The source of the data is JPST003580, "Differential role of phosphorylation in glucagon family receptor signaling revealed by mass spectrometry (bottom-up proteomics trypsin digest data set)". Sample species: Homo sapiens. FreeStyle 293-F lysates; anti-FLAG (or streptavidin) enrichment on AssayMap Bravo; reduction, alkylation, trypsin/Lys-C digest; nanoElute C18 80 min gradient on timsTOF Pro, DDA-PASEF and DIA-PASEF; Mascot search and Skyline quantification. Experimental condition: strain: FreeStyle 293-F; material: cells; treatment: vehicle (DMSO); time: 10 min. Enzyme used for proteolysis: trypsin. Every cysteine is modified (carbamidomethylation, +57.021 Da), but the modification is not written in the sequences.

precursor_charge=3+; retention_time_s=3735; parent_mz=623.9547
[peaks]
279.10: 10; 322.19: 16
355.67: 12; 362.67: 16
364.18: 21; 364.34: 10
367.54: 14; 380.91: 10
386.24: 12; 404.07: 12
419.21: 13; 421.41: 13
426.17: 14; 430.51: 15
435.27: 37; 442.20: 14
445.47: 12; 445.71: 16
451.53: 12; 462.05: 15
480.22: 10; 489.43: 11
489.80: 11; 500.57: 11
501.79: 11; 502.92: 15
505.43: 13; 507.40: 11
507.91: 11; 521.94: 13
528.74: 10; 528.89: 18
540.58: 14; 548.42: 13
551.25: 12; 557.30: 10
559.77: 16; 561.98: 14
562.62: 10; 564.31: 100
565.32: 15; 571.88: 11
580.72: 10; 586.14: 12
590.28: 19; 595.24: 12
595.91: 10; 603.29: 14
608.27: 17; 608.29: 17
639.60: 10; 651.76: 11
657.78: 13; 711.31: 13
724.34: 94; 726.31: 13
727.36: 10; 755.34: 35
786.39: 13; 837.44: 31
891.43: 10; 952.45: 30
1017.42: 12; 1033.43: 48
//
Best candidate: GDIHGQFYDLCELFR, probability 0.99
Modifications: only the fixed ones
Calculated monoisotopic mass: 1868.8516 Da
Precursor error: -5.0 ppm
Intensity explained: 41%
Cleavages seen: 9 of 14
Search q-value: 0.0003
Protein's organism: Homo sapiens
Observed mass: 1868.842 Da
Order not fixed by the main ion series: G1-G5, F14-R15
What each peak is:
ion	m/z
y(2)	322.19
y(5)^2+	362.67
y(6)^2+	419.21
internal FYD	426.17
y(3)	435.27
b(5)	480.22
y(4)	564.31
b(6)	608.27
y(5)	724.34
b(7)	755.34
y(6)	837.44
y(7)	952.45
b(9)	1033.43